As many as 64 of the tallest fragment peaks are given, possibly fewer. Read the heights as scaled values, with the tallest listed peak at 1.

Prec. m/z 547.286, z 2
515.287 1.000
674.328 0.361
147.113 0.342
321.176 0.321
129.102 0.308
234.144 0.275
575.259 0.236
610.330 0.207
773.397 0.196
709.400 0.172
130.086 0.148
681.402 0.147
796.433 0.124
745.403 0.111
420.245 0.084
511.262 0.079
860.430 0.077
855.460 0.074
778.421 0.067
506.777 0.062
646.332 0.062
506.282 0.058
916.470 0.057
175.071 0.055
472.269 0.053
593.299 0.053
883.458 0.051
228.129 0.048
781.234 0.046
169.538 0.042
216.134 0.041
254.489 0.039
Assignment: RM[Oxidation]EAAVVSSK
Conf.: secure, 99%
Formula: C44H80N14O16S; Explained intensity: 85%; Backbone bonds with an ion: 5 of 9; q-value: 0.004; Measured neutral mass: 1092.557 Da
Matched peaks: 129.102 -> y1-H2O, 130.086 -> y1-NH3, 147.113 -> y1, 175.071 -> SS internal, 216.134 -> y2-H2O, 234.144 -> y2, 321.176 -> y3, 420.245 -> y4, 511.262 -> b5-CH4SO, 515.287 -> precursor-CH4SO(2+), 575.259 -> b5, 610.330 -> b6-CH4SO, 646.332 -> a6, 674.328 -> b6, 709.400 -> b7-CH4SO, 745.403 -> a7, 773.397 -> b7, 796.433 -> b8-CH4SO, 860.430 -> b8, 883.458 -> b9-CH4SO

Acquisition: Organism(s): Marchantia polymorpha. Proteins were proteolysed with trypsin. Run on Orbitrap Exploris 480, fragmented with HCD.